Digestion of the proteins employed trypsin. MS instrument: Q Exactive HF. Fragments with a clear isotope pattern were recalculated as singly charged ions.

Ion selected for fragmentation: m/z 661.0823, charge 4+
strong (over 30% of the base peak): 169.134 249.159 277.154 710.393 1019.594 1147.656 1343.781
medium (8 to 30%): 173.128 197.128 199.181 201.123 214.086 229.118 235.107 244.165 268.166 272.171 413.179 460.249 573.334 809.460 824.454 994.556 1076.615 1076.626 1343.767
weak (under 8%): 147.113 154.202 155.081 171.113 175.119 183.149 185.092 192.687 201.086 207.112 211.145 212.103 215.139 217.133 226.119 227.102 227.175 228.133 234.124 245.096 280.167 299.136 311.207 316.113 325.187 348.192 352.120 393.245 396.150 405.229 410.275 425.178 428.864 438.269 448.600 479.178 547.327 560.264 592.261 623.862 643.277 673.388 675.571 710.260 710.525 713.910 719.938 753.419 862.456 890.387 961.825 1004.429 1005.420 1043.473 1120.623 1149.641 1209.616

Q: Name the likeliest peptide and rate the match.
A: IYAEDPSNNFM[Oxidation]PVAGPLVHLSTPR
Assignment confidence: very strong
Other contenders: nothing close

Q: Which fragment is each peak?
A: y1 (175.119) | y2 (272.171) | y4 (460.249) | y5 (573.334) | y6 (710.393) | y7 (809.460) | y7^2+ (405.229) | y9 (1019.594) | y10 (1076.626) | y11 (1147.656) | y12^2+ (623.862) | y13 (1343.781) | y13^3+ (448.600) | b2 (277.154) | b3 (348.192) | b5 (592.261) | b8 (890.387) | b9 (1004.429) | a2 (249.159) | GP internal (155.081) | PV-28 internal (169.134) | VA internal (171.113) | LS-28 internal (173.128) | PL-28 internal (183.149) | PS internal (185.092) | PV internal (197.128) | AE internal (201.086) | LS internal (201.123) | YA-28 internal (207.112) | PL internal (211.145) | AGP internal (226.119) | VAG internal (228.133) | YA internal (235.107) | M[Oxidation]P internal (245.096) | PVA internal (268.166) | PSN internal (299.136) | AED internal (316.113) | PVAG internal (325.187) | PSNN internal (413.179) | YAED internal (479.178)

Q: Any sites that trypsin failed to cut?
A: No site was missed.

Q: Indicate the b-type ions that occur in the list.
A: b2, b3, b5, b8 and b9.